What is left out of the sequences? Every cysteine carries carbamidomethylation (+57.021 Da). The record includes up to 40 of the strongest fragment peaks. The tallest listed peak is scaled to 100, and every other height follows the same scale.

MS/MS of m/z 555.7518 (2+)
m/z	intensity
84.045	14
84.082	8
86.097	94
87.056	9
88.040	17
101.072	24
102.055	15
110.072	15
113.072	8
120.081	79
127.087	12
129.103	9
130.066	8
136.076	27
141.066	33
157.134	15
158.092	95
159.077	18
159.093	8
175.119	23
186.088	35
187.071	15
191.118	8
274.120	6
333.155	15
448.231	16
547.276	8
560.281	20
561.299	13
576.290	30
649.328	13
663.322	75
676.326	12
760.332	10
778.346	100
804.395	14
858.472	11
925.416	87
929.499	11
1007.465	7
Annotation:
- a1+, 87.056
- imm(D), 88.040
- imm(F), 120.081
- a2+, 158.092
- imm(W), 159.093
- y1+, 175.119
- b2+, 186.088
- internal-WS, 274.120
- b3+, 333.155
- y3+, 448.231
- y5+, 576.290
- y6+, 663.322
- y7-H2O+, 760.332
- y7+, 778.346
- y8+, 925.416
Hits:
1. NAFDSGAWSR (very strong)
Molecular formula: C48H67N15O16 | Calculated mass: 1109.4890 Da | Error: +0.0 ppm | Bonds covered: 6 of 9 | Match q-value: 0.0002

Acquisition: Organism of origin: Pseudomonas aeruginosa BWHPSA046. The sample: strain: PAO1; material: total cell lysate; extract: streptavidin enrichment of desthiobiotin-clicked proteins. The proteins were cleaved with trypsin. Acquisition was done on Q Exactive Plus. Fragment peaks have been charge-reduced to 1+ wherever their charge could be determined.